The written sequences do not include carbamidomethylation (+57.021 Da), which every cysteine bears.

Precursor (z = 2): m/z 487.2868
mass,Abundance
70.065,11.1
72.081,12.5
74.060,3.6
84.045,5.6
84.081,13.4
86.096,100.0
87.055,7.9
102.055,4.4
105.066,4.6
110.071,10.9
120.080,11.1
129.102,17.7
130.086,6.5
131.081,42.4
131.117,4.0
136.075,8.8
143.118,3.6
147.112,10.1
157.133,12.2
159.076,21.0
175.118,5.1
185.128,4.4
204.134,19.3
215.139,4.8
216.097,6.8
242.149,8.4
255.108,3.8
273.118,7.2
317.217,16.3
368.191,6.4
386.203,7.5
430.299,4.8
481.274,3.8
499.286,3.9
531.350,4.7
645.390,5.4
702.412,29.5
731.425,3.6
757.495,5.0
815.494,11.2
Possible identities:
* SALGNTLLGK - confident, 99%
Calculated monoisotopic mass: 972.5604 Da | Error: -1.4 ppm | Share of listed intensity explained: 78% | Backbone bonds with an ion: 8 of 9 | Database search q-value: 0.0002 | Protein match: AIG1-type G domain-containing protein (MEDL_28041, A0A8S3S4R7) | Species: Mytilus edulis | Precursor neutral mass: 972.559 Da
Annotation: 74.060 Imm-T, 84.081 Imm-K-NH3, 86.096 Imm-L/I, 87.055 Imm-N, 129.102 y1-H2O, 130.086 y1-NH3, 131.081 a2, 147.112 y1, 157.133 int AL-CO, 159.076 b2, 185.128 int AL, 204.134 y2, 215.139 int TL, 216.097 int NT, 242.149 int ALG, 255.108 int GNT-H2O, 273.118 int GNT, 317.217 y3, 386.203 int LGNT, 430.299 y4, 531.350 y5, 645.390 y6, 702.412 y7, 815.494 y8

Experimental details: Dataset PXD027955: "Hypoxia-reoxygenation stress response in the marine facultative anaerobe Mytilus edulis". Origin (species): Mytilus edulis. Conditions of this sample: material: digestive gland mitochondria; extract: phosphoprotein enrichment; treatment: normoxic control. The proteins underwent trypsin digestion. MS instrument: Q Exactive.